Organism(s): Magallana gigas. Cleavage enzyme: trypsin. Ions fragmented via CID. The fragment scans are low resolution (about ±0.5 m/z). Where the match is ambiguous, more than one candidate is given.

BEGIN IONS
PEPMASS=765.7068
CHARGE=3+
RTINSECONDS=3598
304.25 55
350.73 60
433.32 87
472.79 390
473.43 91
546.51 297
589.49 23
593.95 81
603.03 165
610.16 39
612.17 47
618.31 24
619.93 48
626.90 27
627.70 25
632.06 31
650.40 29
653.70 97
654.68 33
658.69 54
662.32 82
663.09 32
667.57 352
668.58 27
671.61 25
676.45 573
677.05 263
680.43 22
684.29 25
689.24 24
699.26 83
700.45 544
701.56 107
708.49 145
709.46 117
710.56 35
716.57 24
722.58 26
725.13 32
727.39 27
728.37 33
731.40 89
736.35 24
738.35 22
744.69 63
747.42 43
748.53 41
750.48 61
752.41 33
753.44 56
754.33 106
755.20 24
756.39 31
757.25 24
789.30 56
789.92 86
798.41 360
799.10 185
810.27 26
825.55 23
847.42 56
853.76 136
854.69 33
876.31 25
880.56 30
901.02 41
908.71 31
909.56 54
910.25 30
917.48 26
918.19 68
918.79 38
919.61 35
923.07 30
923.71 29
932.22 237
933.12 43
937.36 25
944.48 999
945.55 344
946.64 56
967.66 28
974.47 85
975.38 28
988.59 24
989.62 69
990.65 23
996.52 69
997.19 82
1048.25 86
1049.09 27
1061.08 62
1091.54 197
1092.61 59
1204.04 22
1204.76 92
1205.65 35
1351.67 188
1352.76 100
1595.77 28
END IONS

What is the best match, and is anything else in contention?
LRGEVESFASQFPM[Oxidation]PGLEER (secure, 99%)

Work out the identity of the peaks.
944.48 -> y8, 676.45 -> b12 2+, 700.45 -> y6, 472.79 -> y8 2+, 798.41 -> b14 2+, 667.57 -> b12-H2O 2+, 945.55 -> y8 13C, 546.51 -> y4 or y9 2+, 932.22 -> b17 2+, 1091.54 -> y9, 1351.67 -> b12, 603.03 -> b11 2+, 701.56 -> y6 13C, 1352.76 -> b12 13C, 653.70 -> y11 2+, 1204.76 -> b11, 433.32 -> y3, 593.95 -> b11-H2O 2+, 996.52 -> b18 2+, 989.62 -> b9, 1061.08 -> b19 2+, 1092.61 -> y9 13C, 847.42 -> y7, 753.44 -> b7-H2O, 304.25 -> y2, 1205.65 -> b11 13C, 725.13 -> b13 2+, 1595.77 -> b14, 684.29 -> b6, 990.65 -> b9 13C

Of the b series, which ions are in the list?
b6, b9, b11, b12, b13, b14, b17, b18 and b19.

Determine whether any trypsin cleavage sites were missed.
1 missed, following R2.

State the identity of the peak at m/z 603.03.
The peak at m/z 603.03 is the ion b11 2+, which here means the first 11 residues (LRGEVESFASQ), charge 2+.

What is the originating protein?
Serine hydroxymethyltransferase (CGI_10008707, K1QCY0), residues 470 to 489; it is shared, with other genes numbering 2.